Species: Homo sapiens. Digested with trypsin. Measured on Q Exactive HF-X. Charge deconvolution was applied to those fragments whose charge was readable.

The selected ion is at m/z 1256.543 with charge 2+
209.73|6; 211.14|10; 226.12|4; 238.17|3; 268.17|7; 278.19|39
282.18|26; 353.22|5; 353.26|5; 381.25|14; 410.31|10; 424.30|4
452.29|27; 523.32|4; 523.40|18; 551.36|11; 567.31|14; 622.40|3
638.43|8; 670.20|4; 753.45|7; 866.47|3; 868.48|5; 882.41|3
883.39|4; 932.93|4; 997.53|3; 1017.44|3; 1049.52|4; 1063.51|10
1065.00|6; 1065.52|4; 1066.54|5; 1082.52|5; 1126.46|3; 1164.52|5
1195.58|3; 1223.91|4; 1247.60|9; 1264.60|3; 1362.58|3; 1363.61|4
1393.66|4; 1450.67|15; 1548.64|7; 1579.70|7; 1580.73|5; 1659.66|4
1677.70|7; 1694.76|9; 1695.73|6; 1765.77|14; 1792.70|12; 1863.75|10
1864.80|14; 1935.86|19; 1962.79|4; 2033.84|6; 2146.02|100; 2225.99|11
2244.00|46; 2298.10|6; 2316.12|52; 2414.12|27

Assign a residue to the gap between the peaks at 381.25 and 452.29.
For a gap of 71.04, the match is alanine (A), with residue mass 71.04.

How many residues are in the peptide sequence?
Length: 22 residues.

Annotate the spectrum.
y2 +PR[Label:13C(6)] 278.19, y3 +K[Label:2H(4)] 410.31, y4 +L 523.40, y5 +D 638.43, y6 +D 753.45, y7 +D 868.48, y8 +E 997.53, y9 +S[Phospho] 1164.52, b3 +AVP 268.17, b4 +I 381.25, b5 +A 452.29, b6 +V 551.36, b7 +A 622.40, b9 +DE 866.47, y9-H3PO4 1066.54, y10-H3PO4 1195.58, y11-H3PO4 1362.58, y13-H3PO4 1548.64, y14-H3PO4 1677.70, y15-H3PO4 1792.70, y16-H3PO4 1863.75, y17-H3PO4 1962.79, y18-H3PO4 2033.84, y18-H3PO4 2+ 1017.44, y20-H3PO4 2244.00, a4 353.26, a5 424.30, internal-PIA 282.18, internal-PIAVAD 567.31

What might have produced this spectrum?
AVPIAVADEGES[Phospho]ES[Phospho]EDDDLK[Label:2H(4)]PR[Label:13C(6)]
How sure: 99%

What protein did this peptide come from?
Ubiquitin carboxyl-terminal hydrolase 20 (USP20, Q9Y2K6), residues 121 to 142.

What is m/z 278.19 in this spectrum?
m/z 278.19 is y2: the last 2 residues (PR), charge 1+.